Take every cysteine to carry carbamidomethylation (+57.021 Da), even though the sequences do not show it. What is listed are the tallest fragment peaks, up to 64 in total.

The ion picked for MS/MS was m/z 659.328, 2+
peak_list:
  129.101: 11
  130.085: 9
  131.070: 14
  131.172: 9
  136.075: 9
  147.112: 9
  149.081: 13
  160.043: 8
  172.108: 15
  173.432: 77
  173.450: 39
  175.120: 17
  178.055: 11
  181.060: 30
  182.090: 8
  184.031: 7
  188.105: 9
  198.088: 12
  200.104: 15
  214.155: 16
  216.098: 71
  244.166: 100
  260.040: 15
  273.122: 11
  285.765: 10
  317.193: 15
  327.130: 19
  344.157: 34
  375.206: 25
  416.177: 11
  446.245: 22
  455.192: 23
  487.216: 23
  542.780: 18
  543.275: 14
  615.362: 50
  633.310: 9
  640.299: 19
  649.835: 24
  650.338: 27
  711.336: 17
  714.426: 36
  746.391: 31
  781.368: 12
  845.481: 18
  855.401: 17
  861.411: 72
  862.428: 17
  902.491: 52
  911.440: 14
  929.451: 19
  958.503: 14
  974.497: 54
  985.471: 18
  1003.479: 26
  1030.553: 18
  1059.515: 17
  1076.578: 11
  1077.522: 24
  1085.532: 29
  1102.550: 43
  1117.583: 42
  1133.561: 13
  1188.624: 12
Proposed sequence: SQQLDSNVAMPK [99%]
Chemical formula: C54H92N16O20S; Bond coverage: 8 of 11; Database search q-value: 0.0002; From protein: Gem-associated protein 2 (Gemin2, Q9CQQ4); Taxon: Mus musculus; Neutral mass: 1316.641 Da; Order taken from the database: S1-Q2, S6-V8
Fragment matches: 129.101 [y1-H2O+] | 130.085 [y1-NH3+] | 147.112 [y1+] | 188.105 [a2+] | 198.088 [b2-H2O+] | 216.098 [b2+] | 244.166 [y2+] | 327.130 [b3-NH3+] | 344.157 [b3+] | 375.206 [y3+] | 416.177 [int(DSNV)] | 446.245 [y4+] | 542.780 [y10-H2O++] | 543.275 [y10-NH3++] | 746.391 [y7+] | 855.401 [b8-NH3+] | 861.411 [y8+] | 974.497 [y9+] | 1085.532 [y10-NH3+] | 1102.550 [y10+]
Probably co-isolated: QASQGMVGQLAAR (2+), giving 175.120 [y1+] | 200.104 [b2+] | 317.193 [y3+] | 714.426 [y7+] | 902.491 [y9+] | 1030.553 [y10+] | 1117.583 [y11+]

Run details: The sample originates from Mus musculus. Conditions of this sample: material: testis lysate; treatment: SLX/SLXL1 antibody immunoprecipitation. Protease for the digest: trypsin. Fragmentation method: HCD.